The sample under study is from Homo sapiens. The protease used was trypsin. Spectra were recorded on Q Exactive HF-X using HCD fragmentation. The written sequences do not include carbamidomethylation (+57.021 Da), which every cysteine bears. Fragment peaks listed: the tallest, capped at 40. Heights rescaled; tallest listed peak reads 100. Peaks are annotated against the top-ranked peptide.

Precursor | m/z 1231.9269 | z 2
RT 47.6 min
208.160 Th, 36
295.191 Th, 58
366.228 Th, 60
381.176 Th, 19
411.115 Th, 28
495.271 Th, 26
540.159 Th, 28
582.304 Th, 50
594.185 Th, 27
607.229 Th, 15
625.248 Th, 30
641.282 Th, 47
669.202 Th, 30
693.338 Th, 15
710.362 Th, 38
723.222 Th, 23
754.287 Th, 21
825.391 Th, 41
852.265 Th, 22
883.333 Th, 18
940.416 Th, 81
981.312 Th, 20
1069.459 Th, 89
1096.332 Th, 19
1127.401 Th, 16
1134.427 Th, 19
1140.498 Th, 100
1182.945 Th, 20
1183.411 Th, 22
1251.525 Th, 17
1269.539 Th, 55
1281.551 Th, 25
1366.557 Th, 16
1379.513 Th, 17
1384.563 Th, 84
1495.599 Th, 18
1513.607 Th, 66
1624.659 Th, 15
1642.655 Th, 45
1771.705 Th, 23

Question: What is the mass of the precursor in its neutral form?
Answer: The neutral mass is 2461.839 Da, from (m/z − 1.00728) × 2.

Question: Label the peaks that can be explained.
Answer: y2 (208.16); y3 (295.19); y4 (366.23); y5 (495.27); y6 (582.30); y7 (710.36); y8 (825.39); y9 (940.42); y10 (1069.46); y11 (1140.50); y12 (1269.54); y13 (1384.56); y14 (1513.61); y15 (1642.66); y16 (1771.71); y7-NH3 (693.34); y12-H2O (1251.53); y13-H2O (1366.56); y14-H2O (1495.60); b5-H3PO4 (594.19); b6-H3PO4 (723.22); b7-H3PO4 (852.27); b8-H3PO4 (981.31); b9-H3PO4 (1096.33); precursor-H3PO4^2 (1182.95)

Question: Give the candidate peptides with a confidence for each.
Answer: LS(+79.97)S(+79.97)EDEEEDEAEDDQSEASGK(+4.03)
Est. probability: 99%
Could also be: none

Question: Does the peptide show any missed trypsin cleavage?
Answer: None present.